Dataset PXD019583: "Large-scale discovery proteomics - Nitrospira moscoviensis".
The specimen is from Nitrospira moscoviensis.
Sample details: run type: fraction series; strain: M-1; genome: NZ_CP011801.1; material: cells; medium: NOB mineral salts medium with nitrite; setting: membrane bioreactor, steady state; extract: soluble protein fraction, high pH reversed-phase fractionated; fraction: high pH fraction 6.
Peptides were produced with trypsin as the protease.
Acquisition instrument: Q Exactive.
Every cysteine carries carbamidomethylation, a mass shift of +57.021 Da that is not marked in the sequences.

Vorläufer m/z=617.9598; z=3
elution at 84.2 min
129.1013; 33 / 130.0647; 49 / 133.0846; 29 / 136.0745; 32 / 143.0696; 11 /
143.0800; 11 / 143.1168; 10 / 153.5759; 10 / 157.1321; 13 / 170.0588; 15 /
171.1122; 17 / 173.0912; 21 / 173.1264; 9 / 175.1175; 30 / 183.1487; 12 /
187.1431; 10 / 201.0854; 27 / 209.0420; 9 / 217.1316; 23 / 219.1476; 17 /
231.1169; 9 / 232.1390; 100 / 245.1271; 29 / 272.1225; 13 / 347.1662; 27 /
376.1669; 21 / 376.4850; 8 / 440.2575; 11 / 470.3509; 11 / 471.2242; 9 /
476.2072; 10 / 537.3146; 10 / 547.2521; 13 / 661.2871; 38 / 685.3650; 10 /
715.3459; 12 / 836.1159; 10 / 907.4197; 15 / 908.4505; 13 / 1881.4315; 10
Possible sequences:
- AEAAQPFMVFVNAEN(+0.98)GR, probability 99%
Mods: deamidation on N15
Molecular formula: C81H122N22O26S
Calculated monoisotopic mass: 1850.8621 Da
Matched intensity: 53%
Bonds covered: 11 of 16
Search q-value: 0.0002
Source protein: Ribosome hibernation promoting factor (NITMOv2_1239, A0A0K2GAN6)
Protein positions: 141-157
Species: Nitrospira moscoviensis
Precursor neutral mass: 1850.858 Da
Order not fixed by the main ion series: A1-E2, A4-Q5, P6-F7, M8-V9, F10-V11
Assignments:
int AA: 143.0800
a2: 173.0912
y1: 175.1175
b2: 201.0854
int PF-CO: 217.1316
int MV: 231.1169
y2: 232.1390
int PF: 245.1271
b3: 272.1225
y3: 347.1662
int PFM: 376.1669
b5: 471.2242
y4: 476.2072
y5: 547.2521
y6: 661.2871
b7: 715.3459
y8: 907.4197